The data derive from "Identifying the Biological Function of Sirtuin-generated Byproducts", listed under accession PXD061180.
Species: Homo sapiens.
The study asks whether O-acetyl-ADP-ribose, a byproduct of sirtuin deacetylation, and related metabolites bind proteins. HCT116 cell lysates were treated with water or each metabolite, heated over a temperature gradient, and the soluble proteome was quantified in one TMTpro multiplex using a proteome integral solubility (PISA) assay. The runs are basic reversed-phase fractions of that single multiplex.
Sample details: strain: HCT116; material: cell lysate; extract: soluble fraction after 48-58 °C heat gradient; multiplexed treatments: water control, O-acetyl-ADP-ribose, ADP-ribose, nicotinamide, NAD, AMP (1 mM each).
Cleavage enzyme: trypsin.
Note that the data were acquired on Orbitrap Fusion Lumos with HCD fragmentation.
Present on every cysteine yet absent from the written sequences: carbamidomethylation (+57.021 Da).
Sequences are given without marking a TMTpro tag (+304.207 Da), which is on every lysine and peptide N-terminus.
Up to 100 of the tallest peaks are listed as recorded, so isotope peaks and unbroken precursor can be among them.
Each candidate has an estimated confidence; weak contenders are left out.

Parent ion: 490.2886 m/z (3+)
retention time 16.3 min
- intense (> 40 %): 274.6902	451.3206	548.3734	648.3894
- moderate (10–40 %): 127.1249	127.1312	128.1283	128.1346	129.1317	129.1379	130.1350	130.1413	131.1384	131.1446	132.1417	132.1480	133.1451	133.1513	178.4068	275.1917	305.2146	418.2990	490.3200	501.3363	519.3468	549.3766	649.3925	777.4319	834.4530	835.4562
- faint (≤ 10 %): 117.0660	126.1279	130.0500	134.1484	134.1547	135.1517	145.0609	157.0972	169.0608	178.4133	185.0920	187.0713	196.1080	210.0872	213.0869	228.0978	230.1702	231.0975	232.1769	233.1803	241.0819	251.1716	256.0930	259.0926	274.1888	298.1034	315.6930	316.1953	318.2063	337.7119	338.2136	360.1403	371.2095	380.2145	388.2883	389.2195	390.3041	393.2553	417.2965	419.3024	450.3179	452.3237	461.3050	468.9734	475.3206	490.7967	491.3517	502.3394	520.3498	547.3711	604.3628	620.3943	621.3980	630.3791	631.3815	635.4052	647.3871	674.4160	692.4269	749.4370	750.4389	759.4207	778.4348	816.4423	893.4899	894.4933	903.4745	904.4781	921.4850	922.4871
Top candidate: LTEEGSPK
Assignment confidence: 0.99
Formula: C52[13C]14H111N11[15N]4O21; Calculated monoisotopic mass: 1467.8430 Da; Precursor mass error: +0.7 ppm; Bond coverage: 7 of 7; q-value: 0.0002; Taxon: Homo sapiens; Observed mass: 1467.844 Da; Order taken from the database: none
What each peak is:
* 117.07 = int(GS-CO)
* 126.13 = reporter
* 127.12 = reporter
* 127.13 = reporter
* 128.13 = reporter
* 128.13 = reporter
* 129.13 = reporter
* 129.14 = reporter
* 130.14 = reporter
* 130.14 = reporter
* 131.14 = reporter
* 131.14 = reporter
* 132.14 = reporter
* 132.15 = reporter
* 133.15 = reporter
* 133.15 = reporter
* 134.15 = reporter
* 134.15 = reporter
* 135.15 = reporter
* 145.06 = int(GS)
* 157.10 = int(SP-CO)
* 169.06 = int(EG-H2O)
* 185.09 = int(SP)
* 187.07 = int(EG)
* 213.09 = int(TE-H2O)
* 231.10 = int(TE)
* 241.08 = int(EE-H2O)
* 259.09 = int(EE)
* 274.69 = y2 2+
* 275.19 = y2 2+ isotope
* 305.21 = tag ion
* 318.21 = y3 2+
* 337.71 = y4-H2O 2+
* 338.21 = y4-H2O 2+ isotope
* 360.14 = int(TEE)
* 390.30 = a1
* 418.30 = b1
* 419.30 = b1 isotope
* 451.32 = y1
* 452.32 = y1 isotope
* 501.34 = b2-H2O
* 502.34 = b2-H2O isotope
* 519.35 = b2
* 520.35 = b2 isotope
* 548.37 = y2
* 549.38 = y2 isotope
* 620.39 = a3
* 621.40 = a3 isotope
* 630.38 = b3-H2O
* 631.38 = b3-H2O isotope
* 635.41 = y3
* 648.39 = b3
* 649.39 = b3 isotope
* 674.42 = y4-H2O
* 692.43 = y4
* 749.44 = a4
* 750.44 = a4 isotope
* 759.42 = b4-H2O
* 777.43 = b4
* 778.43 = b4 isotope
* 816.44 = b5-H2O
* 834.45 = b5
* 835.46 = b5 isotope
* 893.49 = a6
* 894.49 = a6 isotope
* 903.47 = b6-H2O
* 904.48 = b6-H2O isotope
* 921.49 = b6
* 922.49 = b6 isotope